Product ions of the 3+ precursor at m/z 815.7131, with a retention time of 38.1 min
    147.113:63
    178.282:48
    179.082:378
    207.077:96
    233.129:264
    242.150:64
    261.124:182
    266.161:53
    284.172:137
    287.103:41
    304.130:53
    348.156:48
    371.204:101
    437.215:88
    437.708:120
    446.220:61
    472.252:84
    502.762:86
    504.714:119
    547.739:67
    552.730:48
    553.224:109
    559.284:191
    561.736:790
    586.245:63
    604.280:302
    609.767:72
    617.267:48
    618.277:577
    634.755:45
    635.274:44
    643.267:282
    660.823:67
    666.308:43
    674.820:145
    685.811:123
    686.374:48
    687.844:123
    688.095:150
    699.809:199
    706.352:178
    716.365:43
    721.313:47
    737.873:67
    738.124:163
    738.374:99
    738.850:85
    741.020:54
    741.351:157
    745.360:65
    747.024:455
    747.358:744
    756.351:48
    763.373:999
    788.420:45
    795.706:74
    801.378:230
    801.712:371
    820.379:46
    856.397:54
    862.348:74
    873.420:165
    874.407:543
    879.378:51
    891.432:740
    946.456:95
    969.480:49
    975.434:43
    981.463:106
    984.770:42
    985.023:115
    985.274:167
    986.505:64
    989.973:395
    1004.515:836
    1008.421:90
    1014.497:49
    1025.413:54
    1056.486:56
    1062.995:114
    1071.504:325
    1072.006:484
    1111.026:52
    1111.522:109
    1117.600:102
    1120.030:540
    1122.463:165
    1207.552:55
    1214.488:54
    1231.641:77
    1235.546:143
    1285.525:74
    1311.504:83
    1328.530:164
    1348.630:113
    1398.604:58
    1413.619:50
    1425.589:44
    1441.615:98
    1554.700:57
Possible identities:
* (carb)-YPYSC(cam)RSQENILQGFSTSHK | likely
Fragment assignments: 147.11: y1; 179.08: a1; 207.08: b1; 233.13: PY-CO internal; 242.15: LQ internal; 261.12: PY internal; 266.16: y2-H2O; 284.17: y2; 304.13: b2; 348.16: PYS internal; 371.20: y3; 437.22: y8-H2O^2; 437.71: y8-NH3^2; 446.22: y8^2; 472.25: y4; 502.76: y9^2; 559.28: y5; 706.35: y6; 721.31: b11^2; 745.36: y7-H2O; 747.02: y19^3; 747.36: y19^3+i; 763.37: y7; 873.42: y8-H2O; 874.41: y8-NH3; 891.43: y8; 946.46: y16^2; 981.46: y17-NH3^2; 986.51: y9-H2O; 989.97: y17^2; 1004.52: y9; 1063.00: y18-NH3^2; 1071.50: y18^2; 1072.01: y18^2+i; 1111.03: y19-H2O^2; 1111.52: y19-NH3^2; 1117.60: y10; 1120.03: y19^2; 1214.49: b9; 1231.64: y11; 1311.50: b10-NH3; 1328.53: b10; 1413.62: a11; 1441.62: b11; 1554.70: b12

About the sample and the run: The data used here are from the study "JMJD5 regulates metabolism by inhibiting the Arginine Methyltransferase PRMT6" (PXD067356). The study's record names Homo sapiens and Mus musculus. Recorded for this sample: genotype: JMJD5 catalytically dead mutant. The peptides result from digestion with trypsin. The fragmentation method was HCD, and the measurements were made on Orbitrap Fusion Lumos.